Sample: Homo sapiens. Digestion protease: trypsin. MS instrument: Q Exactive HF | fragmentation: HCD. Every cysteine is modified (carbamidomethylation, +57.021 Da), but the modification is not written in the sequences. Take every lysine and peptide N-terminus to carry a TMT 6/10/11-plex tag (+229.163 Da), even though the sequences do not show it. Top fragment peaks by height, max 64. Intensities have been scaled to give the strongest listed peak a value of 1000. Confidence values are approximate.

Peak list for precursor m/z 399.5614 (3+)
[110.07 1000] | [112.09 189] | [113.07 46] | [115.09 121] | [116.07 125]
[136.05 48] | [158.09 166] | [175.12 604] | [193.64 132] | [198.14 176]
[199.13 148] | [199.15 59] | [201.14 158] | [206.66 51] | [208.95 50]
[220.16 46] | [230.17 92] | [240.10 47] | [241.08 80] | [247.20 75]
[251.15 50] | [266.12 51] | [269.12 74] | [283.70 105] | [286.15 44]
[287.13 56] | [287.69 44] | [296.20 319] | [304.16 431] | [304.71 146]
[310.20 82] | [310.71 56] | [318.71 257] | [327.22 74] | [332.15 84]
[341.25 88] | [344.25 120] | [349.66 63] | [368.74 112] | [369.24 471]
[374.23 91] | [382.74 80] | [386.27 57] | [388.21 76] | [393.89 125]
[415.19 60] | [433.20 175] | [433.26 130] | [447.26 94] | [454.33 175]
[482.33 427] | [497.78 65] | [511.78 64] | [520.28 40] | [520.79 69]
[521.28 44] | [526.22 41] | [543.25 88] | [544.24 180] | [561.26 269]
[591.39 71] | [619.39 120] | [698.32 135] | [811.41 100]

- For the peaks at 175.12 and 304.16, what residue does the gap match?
  Taking the difference yields 129.04, in agreement with glutamate (E), residue mass 129.04.

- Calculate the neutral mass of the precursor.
  1195.662 Da; that is (m/z − 1.00728) times 3.

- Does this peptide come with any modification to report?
  Negative.

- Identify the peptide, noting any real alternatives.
  RLHQEER
Match confidence: very high
Next best: n/a

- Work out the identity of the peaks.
  m/z 175.12: y1
m/z 304.16: y2
m/z 433.20: y3
m/z 561.26: y4
m/z 698.32: y5
m/z 349.66: y5++
m/z 811.41: y6
m/z 386.27: b1
m/z 193.64: b1++
m/z 318.71: b3++
m/z 382.74: b4++
m/z 447.26: b5++
m/z 511.78: b6++
m/z 158.09: y1-NH3
m/z 286.15: y2-H2O
m/z 287.13: y2-NH3
m/z 415.19: y3-H2O
m/z 543.25: y4-H2O
m/z 544.24: y4-NH3
m/z 482.33: b2-NH3
m/z 619.39: b3-NH3
m/z 310.20: b3-NH3++
m/z 374.23: b4-NH3++
m/z 393.89: precursor-NH3+++
m/z 251.15: int LH
m/z 266.12: int HQ
m/z 110.07: imm. H
m/z 112.09: imm. R-NH3
m/z 230.17: cleaved tag

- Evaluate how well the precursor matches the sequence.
  With a calculated m/z of 399.5614, the error comes to -0.1 ppm.

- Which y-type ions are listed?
  y1, y2, y3, y4, y5 and y6.